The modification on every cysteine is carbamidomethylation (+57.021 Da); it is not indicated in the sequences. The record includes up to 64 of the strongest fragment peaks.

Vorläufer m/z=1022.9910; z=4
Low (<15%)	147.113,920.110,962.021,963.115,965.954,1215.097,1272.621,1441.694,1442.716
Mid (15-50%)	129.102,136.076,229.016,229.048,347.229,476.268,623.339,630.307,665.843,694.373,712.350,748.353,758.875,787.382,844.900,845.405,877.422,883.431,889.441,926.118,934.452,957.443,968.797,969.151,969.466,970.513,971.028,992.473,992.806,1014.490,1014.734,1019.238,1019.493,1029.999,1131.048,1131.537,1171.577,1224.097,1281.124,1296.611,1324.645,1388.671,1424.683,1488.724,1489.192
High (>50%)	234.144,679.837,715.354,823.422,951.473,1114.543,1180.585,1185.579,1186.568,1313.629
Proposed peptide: KGDYFRYLSEVASGDNKQTTVSNSQQAYQEAFEISK (0.99)
Modified residues: none | Molecular formula: C178H270N48O63 | Matched intensity: 73% | Protein match: 14-3-3 protein beta/alpha (YWHAB, P31946) | Taxon: Homo sapiens | Precursor neutral mass: 4087.935 Da
Labelled peaks: 1185.58: y_10, 1114.54: y_9, 951.47: y_8, 823.42: y_7, 1180.59: b_21²⁺, 679.84: b_11²⁺, 1313.63: y_11, 234.14: y_2, 715.35: b_12²⁺, 992.81: b_27³⁺ 13C, 630.31: b_10²⁺, 694.37: y_6, 129.10: y_1-H2O, 623.34: y_5, 1388.67: b_25²⁺, 347.23: y_3, 476.27: y_4, 1296.61: y_11-NH3, 934.45: y_8-NH3, 1281.12: b_23²⁺, 926.12: b_25³⁺, 1224.10: b_22²⁺, 883.43: b_24³⁺, 845.41: b_15²⁺ 13C, 1324.65: b_24²⁺, 136.08: imm(Y), 1424.68: y_12-NH3, 957.44: b_17-NH3²⁺, 968.80: b_26³⁺, 787.38: b_14²⁺, 1030.00: b_18²⁺, 1131.05: b_20²⁺, 1171.58: b_21-H2O²⁺, 758.88: b_13²⁺, 992.47: b_27³⁺, 844.90: b_15²⁺, 712.35: y_12-H2O²⁺, 965.95: b_17²⁺, 147.11: y_1, 1215.10: b_22-H2O²⁺, 1441.69: y_12, 1272.62: b_23-NH3²⁺

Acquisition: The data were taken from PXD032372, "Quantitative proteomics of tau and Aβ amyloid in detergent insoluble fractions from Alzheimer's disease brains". This sample is of Homo sapiens origin. Sample details: material: frontal cortex; clinical group: Alzheimer's disease. Enzyme: Lys-N. Fragmentation by HCD; spectra measured on Orbitrap Eclipse.